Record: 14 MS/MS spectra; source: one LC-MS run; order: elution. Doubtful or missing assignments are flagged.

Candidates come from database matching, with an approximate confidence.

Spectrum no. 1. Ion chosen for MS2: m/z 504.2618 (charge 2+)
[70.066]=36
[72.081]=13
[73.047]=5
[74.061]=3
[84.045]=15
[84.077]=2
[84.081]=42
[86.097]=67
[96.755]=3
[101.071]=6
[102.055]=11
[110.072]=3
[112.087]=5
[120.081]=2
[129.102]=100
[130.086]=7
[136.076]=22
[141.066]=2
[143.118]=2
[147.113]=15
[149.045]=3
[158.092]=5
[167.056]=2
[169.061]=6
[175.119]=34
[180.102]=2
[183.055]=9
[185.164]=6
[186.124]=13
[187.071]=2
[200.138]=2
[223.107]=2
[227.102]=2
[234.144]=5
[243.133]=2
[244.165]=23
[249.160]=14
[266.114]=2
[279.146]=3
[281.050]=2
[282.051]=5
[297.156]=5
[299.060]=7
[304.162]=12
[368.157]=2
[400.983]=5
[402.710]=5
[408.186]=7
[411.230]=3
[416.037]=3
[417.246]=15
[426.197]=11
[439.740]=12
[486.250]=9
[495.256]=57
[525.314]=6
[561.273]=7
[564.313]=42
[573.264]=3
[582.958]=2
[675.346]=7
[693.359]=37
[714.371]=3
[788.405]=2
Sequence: EGKEFLER (confidence 0.99)
Cleavages seen: 7 of 7 | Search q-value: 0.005 | Measured neutral mass: 1006.509 Da | Stretches of unproven order: none
Marked peaks:
[70.066]=36 n/a
[72.081]=13 n/a
[73.047]=5 n/a
[74.061]=3 n/a
[84.045]=15 imm. E-H2O
[84.077]=2 n/a
[84.081]=42 imm. K-NH3
[86.097]=67 imm. L/I
[96.755]=3 n/a
[101.071]=6 n/a
[102.055]=11 a1
[110.072]=3 n/a
[112.087]=5 imm. R-NH3
[120.081]=2 imm. F
[129.102]=100 n/a
[130.086]=7 n/a
[136.076]=22 n/a
[141.066]=2 n/a
[143.118]=2 n/a
[147.113]=15 n/a
[149.045]=3 n/a
[158.092]=5 y1-NH3
[167.056]=2 n/a
[169.061]=6 b2-H2O
[175.119]=34 y1
[180.102]=2 n/a
[183.055]=9 n/a
[185.164]=6 n/a
[186.124]=13 int. GK
[187.071]=2 b2
[200.138]=2 n/a
[223.107]=2 n/a
[227.102]=2 n/a
[234.144]=5 n/a
[243.133]=2 int. LE
[244.165]=23 n/a
[249.160]=14 n/a
[266.114]=2 n/a
[279.146]=3 n/a
[281.050]=2 n/a
[282.051]=5 n/a
[297.156]=5 b3-H2O
[299.060]=7 n/a
[304.162]=12 y2
[368.157]=2 n/a
[400.983]=5 n/a
[402.710]=5 n/a
[408.186]=7 n/a
[411.230]=3 y6^2
[416.037]=3 n/a
[417.246]=15 y3
[426.197]=11 b4-H2O
[439.740]=12 y7^2
[486.250]=9 n/a
[495.256]=57 precursor-H2O^2
[525.314]=6 n/a
[561.273]=7 n/a
[564.313]=42 y4
[573.264]=3 b5-H2O
[582.958]=2 n/a
[675.346]=7 y5-H2O
[693.359]=37 y5
[714.371]=3 n/a
[788.405]=2 n/a

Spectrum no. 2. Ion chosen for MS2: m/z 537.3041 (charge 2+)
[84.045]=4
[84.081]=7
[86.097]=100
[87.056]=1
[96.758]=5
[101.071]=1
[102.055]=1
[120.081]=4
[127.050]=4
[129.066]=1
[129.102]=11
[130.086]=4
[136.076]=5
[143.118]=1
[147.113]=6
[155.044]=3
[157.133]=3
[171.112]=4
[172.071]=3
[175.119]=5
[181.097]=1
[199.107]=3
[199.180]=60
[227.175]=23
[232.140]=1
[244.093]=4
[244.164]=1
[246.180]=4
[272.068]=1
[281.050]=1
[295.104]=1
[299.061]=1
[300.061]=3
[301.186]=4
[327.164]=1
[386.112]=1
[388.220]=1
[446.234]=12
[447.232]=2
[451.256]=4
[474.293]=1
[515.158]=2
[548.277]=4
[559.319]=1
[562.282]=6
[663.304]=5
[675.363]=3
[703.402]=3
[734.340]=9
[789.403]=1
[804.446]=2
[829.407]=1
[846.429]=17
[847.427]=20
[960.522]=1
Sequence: LIGNLSSSGPK with an M+1 precursor (confidence 0.90)
Cleavages seen: 8 of 10 | Measured neutral mass: 1072.594 Da (M+1 peak) | Stretches of unproven order: none
Marked peaks:
[84.045]=4 n/a
[84.081]=7 imm. K-NH3
[86.097]=100 imm. L/I
[87.056]=1 imm. N
[96.758]=5 n/a
[101.071]=1 n/a
[102.055]=1 n/a
[120.081]=4 n/a
[127.050]=4 n/a
[129.066]=1 n/a
[129.102]=11 y1-H2O
[130.086]=4 y1-NH3
[136.076]=5 n/a
[143.118]=1 int. IG-CO
[147.113]=6 y1
[155.044]=3 n/a
[157.133]=3 n/a
[171.112]=4 int. IG
[172.071]=3 int. GN
[175.119]=5 n/a
[181.097]=1 n/a
[199.107]=3 n/a
[199.180]=60 a2
[227.175]=23 b2
[232.140]=1 n/a
[244.093]=4 n/a
[244.164]=1 y2
[246.180]=4 n/a
[272.068]=1 n/a
[281.050]=1 n/a
[295.104]=1 n/a
[299.061]=1 n/a
[300.061]=3 n/a
[301.186]=4 y3
[327.164]=1 n/a
[386.112]=1 n/a
[388.220]=1 y4
[446.234]=12 n/a
[447.232]=2 n/a
[451.256]=4 n/a
[474.293]=1 n/a
[515.158]=2 n/a
[548.277]=4 n/a
[559.319]=1 n/a
[562.282]=6 y6
[663.304]=5 n/a
[675.363]=3 y7
[703.402]=3 n/a
[734.340]=9 n/a
[789.403]=1 y8
[804.446]=2 n/a
[829.407]=1 y9-NH3
[846.429]=17 y9
[847.427]=20 y9 isotope
[960.522]=1 n/a

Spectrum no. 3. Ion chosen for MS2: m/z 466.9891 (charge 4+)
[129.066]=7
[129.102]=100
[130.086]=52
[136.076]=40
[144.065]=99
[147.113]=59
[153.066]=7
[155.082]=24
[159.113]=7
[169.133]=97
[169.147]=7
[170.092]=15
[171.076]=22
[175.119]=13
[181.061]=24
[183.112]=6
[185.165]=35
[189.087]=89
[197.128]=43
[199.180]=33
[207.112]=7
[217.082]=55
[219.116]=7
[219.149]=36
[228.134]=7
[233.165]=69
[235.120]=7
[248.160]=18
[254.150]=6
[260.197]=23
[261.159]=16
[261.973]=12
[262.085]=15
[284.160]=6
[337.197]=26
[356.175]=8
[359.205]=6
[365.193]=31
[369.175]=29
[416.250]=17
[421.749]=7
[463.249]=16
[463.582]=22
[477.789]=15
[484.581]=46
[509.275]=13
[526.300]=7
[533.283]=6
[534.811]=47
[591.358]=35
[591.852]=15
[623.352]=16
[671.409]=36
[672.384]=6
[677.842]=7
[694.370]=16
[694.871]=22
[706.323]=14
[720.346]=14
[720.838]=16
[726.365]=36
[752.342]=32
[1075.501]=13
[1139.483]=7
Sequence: no confident match
Measured neutral mass: 1863.927 Da

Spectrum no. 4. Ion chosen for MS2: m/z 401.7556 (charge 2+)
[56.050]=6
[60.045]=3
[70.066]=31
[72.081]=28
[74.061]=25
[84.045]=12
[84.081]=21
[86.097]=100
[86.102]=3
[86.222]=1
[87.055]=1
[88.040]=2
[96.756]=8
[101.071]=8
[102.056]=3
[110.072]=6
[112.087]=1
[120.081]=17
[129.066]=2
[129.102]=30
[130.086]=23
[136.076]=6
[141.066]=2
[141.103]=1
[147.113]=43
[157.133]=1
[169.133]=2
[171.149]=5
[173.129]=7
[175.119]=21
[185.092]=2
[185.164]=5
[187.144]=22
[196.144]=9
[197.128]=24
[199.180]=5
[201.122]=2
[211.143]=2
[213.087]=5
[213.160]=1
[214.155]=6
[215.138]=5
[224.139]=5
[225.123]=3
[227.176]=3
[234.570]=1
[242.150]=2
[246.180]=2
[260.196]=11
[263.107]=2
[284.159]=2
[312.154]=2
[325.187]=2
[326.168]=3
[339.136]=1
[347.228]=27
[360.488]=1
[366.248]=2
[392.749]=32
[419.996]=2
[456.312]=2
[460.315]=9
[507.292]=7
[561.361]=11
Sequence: QLTLSLK (confidence 0.85); alternatively other (confidence 0.15)
Cleavages seen: 5 of 6 | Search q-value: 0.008 | Measured neutral mass: 801.497 Da | Stretches of unproven order: Q1-L2
Marked peaks:
[56.050]=6 n/a
[60.045]=3 imm. S
[70.066]=31 n/a
[72.081]=28 n/a
[74.061]=25 imm. T
[84.045]=12 imm. Q-NH3
[84.081]=21 imm. K-NH3
[86.097]=100 imm. L/I
[86.102]=3 n/a
[86.222]=1 n/a
[87.055]=1 n/a
[88.040]=2 n/a
[96.756]=8 n/a
[101.071]=8 a1
[102.056]=3 n/a
[110.072]=6 n/a
[112.087]=1 n/a
[120.081]=17 n/a
[129.066]=2 n/a
[129.102]=30 y1-H2O
[130.086]=23 y1-NH3
[136.076]=6 n/a
[141.066]=2 n/a
[141.103]=1 n/a
[147.113]=43 y1
[157.133]=1 n/a
[169.133]=2 n/a
[171.149]=5 n/a
[173.129]=7 int. LS-CO
[175.119]=21 n/a
[185.092]=2 n/a
[185.164]=5 n/a
[187.144]=22 int. LT-CO
[196.144]=9 n/a
[197.128]=24 int. LT-H2O
[199.180]=5 n/a
[201.122]=2 int. LS
[211.143]=2 n/a
[213.087]=5 n/a
[213.160]=1 n/a
[214.155]=6 a2
[215.138]=5 int. LT
[224.139]=5 b2-H2O
[225.123]=3 b2-NH3
[227.176]=3 n/a
[234.570]=1 n/a
[242.150]=2 b2
[246.180]=2 n/a
[260.196]=11 y2
[263.107]=2 n/a
[284.159]=2 n/a
[312.154]=2 n/a
[325.187]=2 b3-H2O
[326.168]=3 b3-NH3
[339.136]=1 n/a
[347.228]=27 y3
[360.488]=1 n/a
[366.248]=2 n/a
[392.749]=32 precursor-H2O^2
[419.996]=2 n/a
[456.312]=2 n/a
[460.315]=9 y4
[507.292]=7 n/a
[561.361]=11 y5

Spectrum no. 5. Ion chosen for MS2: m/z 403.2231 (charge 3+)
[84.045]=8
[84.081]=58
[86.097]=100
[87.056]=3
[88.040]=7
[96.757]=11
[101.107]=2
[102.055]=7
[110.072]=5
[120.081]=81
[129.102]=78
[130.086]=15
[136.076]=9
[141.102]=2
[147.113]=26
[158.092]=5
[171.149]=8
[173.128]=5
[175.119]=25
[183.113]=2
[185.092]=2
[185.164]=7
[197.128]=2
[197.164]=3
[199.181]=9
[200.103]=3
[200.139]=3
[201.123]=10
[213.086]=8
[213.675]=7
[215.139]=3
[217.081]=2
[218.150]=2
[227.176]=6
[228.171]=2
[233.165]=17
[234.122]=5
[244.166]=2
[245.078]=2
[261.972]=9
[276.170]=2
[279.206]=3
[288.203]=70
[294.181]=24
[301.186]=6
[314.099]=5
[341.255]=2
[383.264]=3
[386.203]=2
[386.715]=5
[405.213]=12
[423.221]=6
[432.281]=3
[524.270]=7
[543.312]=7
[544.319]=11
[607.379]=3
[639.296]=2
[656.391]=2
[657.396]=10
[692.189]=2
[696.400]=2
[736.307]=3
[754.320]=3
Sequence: no confident match
Measured neutral mass: 1206.647 Da

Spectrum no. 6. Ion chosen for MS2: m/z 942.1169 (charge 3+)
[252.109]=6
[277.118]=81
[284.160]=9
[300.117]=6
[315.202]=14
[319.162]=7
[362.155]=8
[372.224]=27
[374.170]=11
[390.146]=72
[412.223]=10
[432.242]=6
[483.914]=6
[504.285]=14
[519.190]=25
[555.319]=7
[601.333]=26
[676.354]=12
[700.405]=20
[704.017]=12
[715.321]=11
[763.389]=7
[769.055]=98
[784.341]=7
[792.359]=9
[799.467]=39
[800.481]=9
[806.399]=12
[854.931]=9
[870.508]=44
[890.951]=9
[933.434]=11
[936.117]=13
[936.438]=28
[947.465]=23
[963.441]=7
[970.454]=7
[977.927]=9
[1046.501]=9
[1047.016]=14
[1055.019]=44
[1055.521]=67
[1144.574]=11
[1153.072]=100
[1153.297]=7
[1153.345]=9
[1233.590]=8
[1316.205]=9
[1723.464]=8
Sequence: unknown
Measured neutral mass: 2823.329 Da

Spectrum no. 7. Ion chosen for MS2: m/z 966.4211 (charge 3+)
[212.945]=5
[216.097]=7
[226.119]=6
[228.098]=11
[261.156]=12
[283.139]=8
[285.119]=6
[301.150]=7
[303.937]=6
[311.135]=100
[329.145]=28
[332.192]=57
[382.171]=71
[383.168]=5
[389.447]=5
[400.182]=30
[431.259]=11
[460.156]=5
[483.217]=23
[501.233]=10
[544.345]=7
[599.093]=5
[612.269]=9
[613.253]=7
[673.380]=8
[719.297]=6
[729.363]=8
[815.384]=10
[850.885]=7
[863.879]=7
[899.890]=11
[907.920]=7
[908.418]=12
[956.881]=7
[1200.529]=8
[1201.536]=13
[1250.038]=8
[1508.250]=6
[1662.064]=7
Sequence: unassigned
Measured neutral mass: 2896.241 Da

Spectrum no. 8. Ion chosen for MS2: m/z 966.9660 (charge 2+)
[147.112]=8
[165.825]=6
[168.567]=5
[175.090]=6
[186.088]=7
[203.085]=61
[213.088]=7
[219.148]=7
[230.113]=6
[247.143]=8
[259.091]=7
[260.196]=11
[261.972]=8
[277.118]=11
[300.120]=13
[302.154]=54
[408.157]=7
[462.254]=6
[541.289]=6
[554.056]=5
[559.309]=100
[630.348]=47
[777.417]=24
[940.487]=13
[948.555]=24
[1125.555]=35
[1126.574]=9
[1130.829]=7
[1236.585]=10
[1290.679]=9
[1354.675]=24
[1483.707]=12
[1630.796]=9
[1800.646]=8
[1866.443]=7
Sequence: unidentified
Measured neutral mass: 1931.917 Da

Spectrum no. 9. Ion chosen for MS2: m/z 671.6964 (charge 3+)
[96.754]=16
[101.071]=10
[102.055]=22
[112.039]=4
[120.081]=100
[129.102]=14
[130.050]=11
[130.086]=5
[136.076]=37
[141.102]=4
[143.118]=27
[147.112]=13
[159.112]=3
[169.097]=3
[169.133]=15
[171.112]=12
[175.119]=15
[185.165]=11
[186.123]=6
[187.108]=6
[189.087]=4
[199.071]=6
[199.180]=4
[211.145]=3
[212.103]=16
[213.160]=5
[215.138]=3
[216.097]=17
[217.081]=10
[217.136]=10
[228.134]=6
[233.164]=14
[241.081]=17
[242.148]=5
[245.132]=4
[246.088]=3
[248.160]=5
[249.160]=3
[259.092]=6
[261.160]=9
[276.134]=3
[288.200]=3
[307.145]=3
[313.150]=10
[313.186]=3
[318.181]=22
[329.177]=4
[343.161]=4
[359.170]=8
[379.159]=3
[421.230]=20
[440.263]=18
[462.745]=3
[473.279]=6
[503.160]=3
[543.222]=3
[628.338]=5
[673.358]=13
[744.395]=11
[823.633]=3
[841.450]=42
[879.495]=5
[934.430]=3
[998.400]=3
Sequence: GIFISQITPNTPAAEANLR (confidence 0.90)
Cleavages seen: 8 of 18 | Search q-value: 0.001 | Measured neutral mass: 2012.067 Da | Stretches of unproven order: G1-I2, I4-T11, A14-E15, A16-N17
Marked peaks:
[96.754]=16 n/a
[101.071]=10 imm. Q
[102.055]=22 imm. E
[112.039]=4 n/a
[120.081]=100 imm. F
[129.102]=14 n/a
[130.050]=11 n/a
[130.086]=5 n/a
[136.076]=37 n/a
[141.102]=4 int. PA-CO
[143.118]=27 a2
[147.112]=13 n/a
[159.112]=3 n/a
[169.097]=3 int. PA
[169.133]=15 n/a
[171.112]=12 b2
[175.119]=15 y1
[185.165]=11 n/a
[186.123]=6 n/a
[187.108]=6 n/a
[189.087]=4 n/a
[199.071]=6 n/a
[199.180]=4 n/a
[211.145]=3 n/a
[212.103]=16 int. PN
[213.160]=5 n/a
[215.138]=3 int. IT
[216.097]=17 int. SQ
[217.081]=10 n/a
[217.136]=10 n/a
[228.134]=6 int. NL
[233.164]=14 int. IF-CO
[241.081]=17 n/a
[242.148]=5 int. QI
[245.132]=4 n/a
[246.088]=3 n/a
[248.160]=5 n/a
[249.160]=3 n/a
[259.092]=6 n/a
[261.160]=9 int. IF
[276.134]=3 n/a
[288.200]=3 y2
[307.145]=3 n/a
[313.150]=10 int. TPN
[313.186]=3 n/a
[318.181]=22 b3
[329.177]=4 n/a
[343.161]=4 int. AAEA
[359.170]=8 n/a
[379.159]=3 n/a
[421.230]=20 y8^2
[440.263]=18 n/a
[462.745]=3 y9-H2O^2
[473.279]=6 y4
[503.160]=3 n/a
[543.222]=3 n/a
[628.338]=5 b6-H2O
[673.358]=13 y6
[744.395]=11 y7
[823.633]=3 n/a
[841.450]=42 y8
[879.495]=5 n/a
[934.430]=3 n/a
[998.400]=3 n/a

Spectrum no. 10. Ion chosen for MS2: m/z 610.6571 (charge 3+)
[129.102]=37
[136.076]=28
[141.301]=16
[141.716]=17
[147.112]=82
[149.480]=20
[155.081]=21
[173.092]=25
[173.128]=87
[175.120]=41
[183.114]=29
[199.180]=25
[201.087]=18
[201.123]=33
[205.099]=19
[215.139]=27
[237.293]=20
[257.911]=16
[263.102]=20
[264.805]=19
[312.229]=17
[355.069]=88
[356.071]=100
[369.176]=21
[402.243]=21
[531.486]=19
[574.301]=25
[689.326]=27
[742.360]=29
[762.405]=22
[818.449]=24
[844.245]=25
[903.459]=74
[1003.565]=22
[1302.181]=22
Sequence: no peptide assigned
Measured neutral mass: 1828.949 Da

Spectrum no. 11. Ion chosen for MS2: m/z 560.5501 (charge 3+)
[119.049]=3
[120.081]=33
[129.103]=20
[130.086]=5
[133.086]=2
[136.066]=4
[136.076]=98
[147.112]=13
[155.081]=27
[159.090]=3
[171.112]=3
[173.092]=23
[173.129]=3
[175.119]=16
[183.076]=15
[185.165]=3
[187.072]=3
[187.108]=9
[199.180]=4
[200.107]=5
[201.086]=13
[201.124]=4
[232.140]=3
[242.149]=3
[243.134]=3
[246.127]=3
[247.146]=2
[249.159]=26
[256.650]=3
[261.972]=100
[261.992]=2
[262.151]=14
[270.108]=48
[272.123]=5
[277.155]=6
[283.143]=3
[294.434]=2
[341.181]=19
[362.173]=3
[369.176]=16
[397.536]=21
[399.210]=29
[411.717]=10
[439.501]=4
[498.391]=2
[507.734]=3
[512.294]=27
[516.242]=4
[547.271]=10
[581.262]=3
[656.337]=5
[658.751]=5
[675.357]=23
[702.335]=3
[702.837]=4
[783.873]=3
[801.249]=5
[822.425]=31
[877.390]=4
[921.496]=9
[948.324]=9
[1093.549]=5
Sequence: no confident match
Measured neutral mass: 1678.628 Da

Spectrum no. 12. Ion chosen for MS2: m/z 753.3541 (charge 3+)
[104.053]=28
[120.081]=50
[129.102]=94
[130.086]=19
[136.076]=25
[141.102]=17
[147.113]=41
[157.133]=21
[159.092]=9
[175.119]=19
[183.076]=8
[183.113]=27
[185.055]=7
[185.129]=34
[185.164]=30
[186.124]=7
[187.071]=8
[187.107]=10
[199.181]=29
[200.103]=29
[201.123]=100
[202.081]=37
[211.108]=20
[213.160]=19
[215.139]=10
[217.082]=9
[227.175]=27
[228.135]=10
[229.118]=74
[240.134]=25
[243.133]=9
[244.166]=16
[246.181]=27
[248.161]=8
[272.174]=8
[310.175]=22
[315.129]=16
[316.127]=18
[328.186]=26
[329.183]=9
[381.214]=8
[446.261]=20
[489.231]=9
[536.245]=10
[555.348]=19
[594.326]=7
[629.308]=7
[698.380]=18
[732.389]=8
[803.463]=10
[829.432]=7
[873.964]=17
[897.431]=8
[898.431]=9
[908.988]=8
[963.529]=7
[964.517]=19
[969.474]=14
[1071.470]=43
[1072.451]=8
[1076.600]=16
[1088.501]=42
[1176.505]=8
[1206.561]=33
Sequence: VIRNDEDNDVGDSMGIFSFK (confidence 0.90)
Cleavages seen: 7 of 19 | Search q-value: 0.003 | Measured neutral mass: 2257.040 Da | Stretches of unproven order: V1-I2, R3-D9, G11-S13, G15-F17, S18-F19
Marked peaks:
[104.053]=28 imm. M
[120.081]=50 imm. F
[129.102]=94 y1-H2O
[130.086]=19 y1-NH3
[136.076]=25 n/a
[141.102]=17 n/a
[147.113]=41 y1
[157.133]=21 n/a
[159.092]=9 n/a
[175.119]=19 n/a
[183.076]=8 n/a
[183.113]=27 n/a
[185.055]=7 n/a
[185.129]=34 n/a
[185.164]=30 a2
[186.124]=7 n/a
[187.071]=8 n/a
[187.107]=10 n/a
[199.181]=29 n/a
[200.103]=29 n/a
[201.123]=100 n/a
[202.081]=37 n/a
[211.108]=20 n/a
[213.160]=19 b2
[215.139]=10 n/a
[217.082]=9 n/a
[227.175]=27 n/a
[228.135]=10 n/a
[229.118]=74 n/a
[240.134]=25 n/a
[243.133]=9 n/a
[244.166]=16 n/a
[246.181]=27 n/a
[248.161]=8 n/a
[272.174]=8 n/a
[310.175]=22 n/a
[315.129]=16 n/a
[316.127]=18 n/a
[328.186]=26 n/a
[329.183]=9 n/a
[381.214]=8 y3
[446.261]=20 n/a
[489.231]=9 n/a
[536.245]=10 b9^2
[555.348]=19 n/a
[594.326]=7 n/a
[629.308]=7 n/a
[698.380]=18 y6
[732.389]=8 n/a
[803.463]=10 n/a
[829.432]=7 y7
[873.964]=17 n/a
[897.431]=8 n/a
[898.431]=9 n/a
[908.988]=8 n/a
[963.529]=7 n/a
[964.517]=19 n/a
[969.474]=14 n/a
[1071.470]=43 b9
[1072.451]=8 n/a
[1076.600]=16 n/a
[1088.501]=42 y10
[1176.505]=8 n/a
[1206.561]=33 n/a

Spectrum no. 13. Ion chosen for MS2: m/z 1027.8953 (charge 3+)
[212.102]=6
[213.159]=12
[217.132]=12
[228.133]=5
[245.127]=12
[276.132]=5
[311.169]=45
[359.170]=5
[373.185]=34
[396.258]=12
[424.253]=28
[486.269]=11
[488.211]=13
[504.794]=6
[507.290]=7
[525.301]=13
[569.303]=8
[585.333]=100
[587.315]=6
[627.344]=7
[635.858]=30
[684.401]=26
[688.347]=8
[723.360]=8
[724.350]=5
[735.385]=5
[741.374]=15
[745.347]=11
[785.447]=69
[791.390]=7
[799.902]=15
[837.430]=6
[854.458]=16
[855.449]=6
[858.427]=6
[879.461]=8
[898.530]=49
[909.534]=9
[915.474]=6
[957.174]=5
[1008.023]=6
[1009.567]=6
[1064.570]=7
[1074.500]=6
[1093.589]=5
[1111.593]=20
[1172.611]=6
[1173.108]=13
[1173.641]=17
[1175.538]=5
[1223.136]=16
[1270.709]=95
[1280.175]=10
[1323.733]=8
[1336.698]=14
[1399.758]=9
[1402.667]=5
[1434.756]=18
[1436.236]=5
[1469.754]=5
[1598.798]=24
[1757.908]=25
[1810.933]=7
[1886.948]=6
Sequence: unassigned
Measured neutral mass: 3080.664 Da

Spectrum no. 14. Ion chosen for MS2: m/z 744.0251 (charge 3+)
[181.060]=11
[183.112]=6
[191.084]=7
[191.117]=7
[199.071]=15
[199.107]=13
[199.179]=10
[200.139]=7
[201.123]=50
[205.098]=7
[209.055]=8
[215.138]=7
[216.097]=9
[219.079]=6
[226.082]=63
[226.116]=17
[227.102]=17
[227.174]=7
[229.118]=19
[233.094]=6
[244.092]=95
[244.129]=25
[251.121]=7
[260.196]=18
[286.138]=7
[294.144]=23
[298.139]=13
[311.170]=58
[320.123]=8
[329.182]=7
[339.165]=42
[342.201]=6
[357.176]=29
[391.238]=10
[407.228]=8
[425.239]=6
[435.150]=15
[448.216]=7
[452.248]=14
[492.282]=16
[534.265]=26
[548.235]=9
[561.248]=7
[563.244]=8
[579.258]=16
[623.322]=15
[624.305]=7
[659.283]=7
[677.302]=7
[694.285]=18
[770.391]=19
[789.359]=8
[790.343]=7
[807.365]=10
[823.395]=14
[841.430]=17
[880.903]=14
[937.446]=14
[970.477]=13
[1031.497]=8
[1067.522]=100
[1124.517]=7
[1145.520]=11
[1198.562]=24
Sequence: not identified
Measured neutral mass: 2229.053 Da

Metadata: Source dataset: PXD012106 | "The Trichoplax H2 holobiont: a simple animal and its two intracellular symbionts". Derived from Trichoplax sp. H2. Metaproteomics of whole Trichoplax H2 animals hosting two intracellular bacterial symbionts. Pooled samples of 10 or 30 individuals were analysed to characterise symbiont physiology. No experimental contrast between conditions is designed. Sample details: material: whole animals. Enzyme: trypsin. Fragmentation was carried out by HCD, with Q Exactive as the instrument.